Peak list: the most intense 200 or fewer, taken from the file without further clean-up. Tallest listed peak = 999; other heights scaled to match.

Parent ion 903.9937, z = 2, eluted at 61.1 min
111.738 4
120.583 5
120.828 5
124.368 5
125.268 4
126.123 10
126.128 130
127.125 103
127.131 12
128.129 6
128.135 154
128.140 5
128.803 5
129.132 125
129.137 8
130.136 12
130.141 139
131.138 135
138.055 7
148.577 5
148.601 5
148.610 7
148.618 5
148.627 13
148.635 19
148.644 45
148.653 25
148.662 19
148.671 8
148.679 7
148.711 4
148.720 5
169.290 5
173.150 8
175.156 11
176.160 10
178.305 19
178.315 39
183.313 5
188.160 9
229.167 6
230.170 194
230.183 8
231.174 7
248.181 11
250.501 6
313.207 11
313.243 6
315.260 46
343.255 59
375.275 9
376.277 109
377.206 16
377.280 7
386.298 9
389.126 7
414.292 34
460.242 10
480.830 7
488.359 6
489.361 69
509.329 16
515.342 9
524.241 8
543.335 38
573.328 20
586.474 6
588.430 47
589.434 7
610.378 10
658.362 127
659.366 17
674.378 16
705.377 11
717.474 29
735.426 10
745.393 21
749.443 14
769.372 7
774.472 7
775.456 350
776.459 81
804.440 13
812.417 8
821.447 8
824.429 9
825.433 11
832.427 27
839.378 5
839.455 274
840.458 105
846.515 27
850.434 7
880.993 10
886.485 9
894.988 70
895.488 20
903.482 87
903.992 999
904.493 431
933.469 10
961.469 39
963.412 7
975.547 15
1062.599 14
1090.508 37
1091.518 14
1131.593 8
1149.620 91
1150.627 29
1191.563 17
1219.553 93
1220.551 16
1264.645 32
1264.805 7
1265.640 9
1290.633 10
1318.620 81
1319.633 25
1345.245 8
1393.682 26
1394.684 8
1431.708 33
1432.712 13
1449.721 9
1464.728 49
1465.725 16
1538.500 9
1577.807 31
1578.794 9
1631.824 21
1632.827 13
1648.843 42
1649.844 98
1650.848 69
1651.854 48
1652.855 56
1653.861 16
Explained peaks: reporter ion 126.123; reporter ion 126.128; reporter ion 127.125; reporter ion 127.131; reporter ion 128.129; reporter ion 128.135; reporter ion 128.140; reporter ion 129.132; reporter ion 129.137; reporter ion 130.136; reporter ion 130.141; reporter ion 131.138; whole tag 230.170; whole tag isotope 231.174; a1 315.260; b1 343.255; y1 376.277; y1 isotope 377.280; a2 386.298; b2 414.292; y2 489.361; a3 515.342; b3 543.335; y3 588.430; y3 isotope 589.434; b4 658.362; b4 isotope 659.366; y4 717.474; b5 745.393; b6 832.427; y5 846.515; p-H2O^2+ 894.988; p-H2O^2+ isotope 895.488; p^2+ 903.992; p^2+ isotope 904.493; a7 933.469; b7 961.469; y7 1062.599; b8 1090.508; b8 isotope 1091.518; y8 1149.620; y8 isotope 1150.627; a9 1191.563; b9 1219.553; b9 isotope 1220.551; y9 1264.645; y9 isotope 1265.640; a10 1290.633; b10 1318.620; b10 isotope 1319.633; y10 1393.682; y10 isotope 1394.684; b11 1431.708; b11 isotope 1432.712; y11 1464.728; y11 isotope 1465.725
Ranked matches: {"[TMT6plex]-LAEDSSEEEVLK[TMT6plex]": "firm"}
Calculated monoisotopic mass: 1805.9664 Da
Mass error: +3.6 ppm
Measured neutral mass: 1805.973 Da
Order taken from the database: none

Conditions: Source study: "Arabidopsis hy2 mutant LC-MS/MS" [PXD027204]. Species: Arabidopsis thaliana. Recorded for this sample: strain: Col-4; material: seedlings; genotype: wild type; medium: half-strength Murashige and Skoog, 1% sucrose, agar; fraction: 5. The protease here was trypsin. The spectra come from Orbitrap Fusion Lumos, and fragmentation was by HCD.